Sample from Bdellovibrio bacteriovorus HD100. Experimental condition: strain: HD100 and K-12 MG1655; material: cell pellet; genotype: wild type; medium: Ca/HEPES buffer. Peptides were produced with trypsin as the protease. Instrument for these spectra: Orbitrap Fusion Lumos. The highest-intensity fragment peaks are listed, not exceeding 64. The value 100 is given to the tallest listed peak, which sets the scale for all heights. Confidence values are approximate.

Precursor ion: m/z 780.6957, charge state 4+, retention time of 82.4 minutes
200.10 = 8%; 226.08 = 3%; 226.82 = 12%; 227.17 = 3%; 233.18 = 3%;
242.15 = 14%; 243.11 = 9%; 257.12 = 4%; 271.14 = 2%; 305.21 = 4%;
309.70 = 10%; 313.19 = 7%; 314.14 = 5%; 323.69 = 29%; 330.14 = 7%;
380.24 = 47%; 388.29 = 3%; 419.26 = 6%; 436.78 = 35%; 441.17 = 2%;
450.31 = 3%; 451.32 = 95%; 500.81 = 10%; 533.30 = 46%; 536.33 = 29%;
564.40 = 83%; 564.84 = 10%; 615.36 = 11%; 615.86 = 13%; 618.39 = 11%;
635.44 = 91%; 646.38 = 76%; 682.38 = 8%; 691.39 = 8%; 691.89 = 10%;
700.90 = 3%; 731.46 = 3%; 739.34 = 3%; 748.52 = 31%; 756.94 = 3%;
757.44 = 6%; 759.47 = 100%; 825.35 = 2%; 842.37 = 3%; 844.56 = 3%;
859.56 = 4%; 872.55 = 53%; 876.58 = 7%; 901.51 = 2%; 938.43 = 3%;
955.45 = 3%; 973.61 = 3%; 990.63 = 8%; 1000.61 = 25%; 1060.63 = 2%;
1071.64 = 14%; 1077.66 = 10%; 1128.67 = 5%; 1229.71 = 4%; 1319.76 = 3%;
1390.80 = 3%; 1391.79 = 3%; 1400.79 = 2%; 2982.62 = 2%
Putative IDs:
1. (tmtpro)-NNILLQAGTSTLAQANQSNQLALK(tmtpro) - 99%
PTMs: a TMTpro tag on the N-terminus and a TMTpro tag on K24
Molecular formula: C122[13C]14H233N35[15N]4O43
Precursor error: -1.9 ppm
Intensity explained: 73%
Cleavages seen: 18 of 23
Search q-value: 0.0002
Precursor neutral mass: 3118.754 Da
Peak labels: 451.32 [y_1] | 564.40 [y_2] | 635.44 [y_3] | 748.52 [y_4] | 876.58 [y_5] | 990.63 [y_6] | 1077.66 [y_7] | 1319.76 [y_9] | 1390.80 [y_10] | 419.26 [b_1] | 533.30 [b_2] | 646.38 [b_3] | 759.47 [b_4] | 872.55 [b_5] | 1000.61 [b_6] | 1071.64 [b_7] | 1128.67 [b_8] | 1229.71 [b_9] | 859.56 [y_5-NH3] | 973.61 [y_6-NH3] | 1060.63 [y_7-NH3] | 618.39 [a_3] | 844.56 [a_5] | 200.10 [internal QA] | 227.17 [internal IL] | 242.15 [internal LQ] | 243.11 [internal NQ] | 257.12 [internal QAG] | 271.14 [internal AQA] | 313.19 [internal LQA] | 314.14 [internal QAN] | 330.14 [internal NQS] | 305.21 [whole tag] | 1391.79 [y_10 13C]